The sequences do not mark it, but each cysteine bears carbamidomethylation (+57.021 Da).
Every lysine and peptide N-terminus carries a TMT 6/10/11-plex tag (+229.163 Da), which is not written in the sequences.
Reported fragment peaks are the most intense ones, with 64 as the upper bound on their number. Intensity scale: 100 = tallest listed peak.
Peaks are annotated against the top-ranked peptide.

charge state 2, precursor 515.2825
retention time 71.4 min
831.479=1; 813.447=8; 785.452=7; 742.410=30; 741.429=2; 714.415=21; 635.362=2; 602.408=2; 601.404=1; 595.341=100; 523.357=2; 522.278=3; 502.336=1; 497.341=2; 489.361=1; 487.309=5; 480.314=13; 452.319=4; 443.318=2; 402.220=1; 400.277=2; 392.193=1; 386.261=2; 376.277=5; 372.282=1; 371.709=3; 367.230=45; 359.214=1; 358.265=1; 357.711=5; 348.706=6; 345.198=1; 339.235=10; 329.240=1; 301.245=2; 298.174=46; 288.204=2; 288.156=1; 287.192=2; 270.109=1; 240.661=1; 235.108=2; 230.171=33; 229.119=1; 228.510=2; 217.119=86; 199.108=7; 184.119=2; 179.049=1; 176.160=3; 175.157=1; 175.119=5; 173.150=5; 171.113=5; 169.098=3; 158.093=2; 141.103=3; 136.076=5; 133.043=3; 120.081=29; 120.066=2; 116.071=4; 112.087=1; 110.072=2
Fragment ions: 110.072 immonium H, 120.066 y1, 120.081 immonium F, 141.103 AP-CO internal, 169.098 AP internal, 199.108 y2-H2O, 217.119 y2, 229.119 ID internal, 230.171 cleaved tag, 288.156 y3, 339.235 a1, 367.230 b1, 371.709 b4²⁺, 452.319 a2, 480.314 b2, 595.341 b3, 714.415 a4, 742.410 b4, 785.452 a5, 813.447 b5
Possible peptides:
#1 HIDFAPT - confident
Chemical formula: C45[13C]4H73N10[15N]O13
Theoretical neutral mass: 1028.5494 Da
Precursor mass error: +1.0 ppm
Explained intensity: 73%
Backbone bonds with an ion: 6 of 6
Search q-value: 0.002
Measured neutral mass: 1028.550 Da
Specificity: one end was not made by the enzyme
Order taken from the database: none

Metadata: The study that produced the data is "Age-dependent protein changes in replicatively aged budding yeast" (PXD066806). Sample: Saccharomyces cerevisiae. The study asks which nuclear proteins change in abundance in the earliest stages of replicative aging in budding yeast. Nuclei from young daughter cells (about 0-2 generations) and moderately aged mother cells (about 6-7 generations) from mini-chemostat aging devices were compared by TMT proteomics, with 5 biological replicates per group multiplexed together. Sample details: strain: BY4743 (diploid); material: isolated nuclei. The proteins underwent trypsin digestion. Recorded on Q Exactive.